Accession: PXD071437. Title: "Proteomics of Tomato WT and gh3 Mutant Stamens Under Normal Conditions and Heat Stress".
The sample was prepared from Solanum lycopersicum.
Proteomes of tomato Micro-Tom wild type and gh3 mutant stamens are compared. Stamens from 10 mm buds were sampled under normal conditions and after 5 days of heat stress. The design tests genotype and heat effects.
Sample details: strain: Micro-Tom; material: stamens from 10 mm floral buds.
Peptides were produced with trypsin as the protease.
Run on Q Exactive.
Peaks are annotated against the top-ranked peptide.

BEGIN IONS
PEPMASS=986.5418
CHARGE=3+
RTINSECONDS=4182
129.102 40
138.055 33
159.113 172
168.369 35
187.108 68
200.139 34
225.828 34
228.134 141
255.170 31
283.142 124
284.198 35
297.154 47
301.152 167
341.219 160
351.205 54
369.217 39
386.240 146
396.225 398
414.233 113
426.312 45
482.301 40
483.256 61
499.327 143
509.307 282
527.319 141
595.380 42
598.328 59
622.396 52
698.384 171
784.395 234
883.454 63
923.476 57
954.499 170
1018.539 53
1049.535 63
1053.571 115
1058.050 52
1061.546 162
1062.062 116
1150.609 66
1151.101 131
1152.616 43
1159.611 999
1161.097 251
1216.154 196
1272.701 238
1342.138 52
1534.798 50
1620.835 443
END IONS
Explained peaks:
1159.611 → y24++
1620.835 → y17
396.225 → b5-H2O
509.307 → b6-H2O
1272.701 → y26++
784.395 → y8
1216.154 → y25++
159.113 → y3++
954.499 → y10
301.152 → b4
1061.546 → y22++
341.219 → internal GGIL
386.240 → y4-H2O
499.327 → a6
527.319 → b6
228.134 → internal GGI
1151.101 → y24-NH3++
283.142 → b4-H2O
1053.571 → y11
414.233 → b5
187.108 → b2
1150.609 → y24-H2O++
883.454 → y9
483.256 → internal PVSAQ
598.328 → y6
622.396 → b7-H2O
129.102 → y1-H2O
284.198 → internal GIL
What it could be: {"SVGGILLPVSAQSKPQGGEVVAVGEGHSIGK": "very likely"}
Monoisotopic mass: 2956.5982 Da
Share of listed intensity explained: 79%
Bonds covered: 13 of 30
Source protein: 20 kDa chaperonin, chloroplastic (LOC101253560, A0A3Q7J408)
Protein positions: 79-109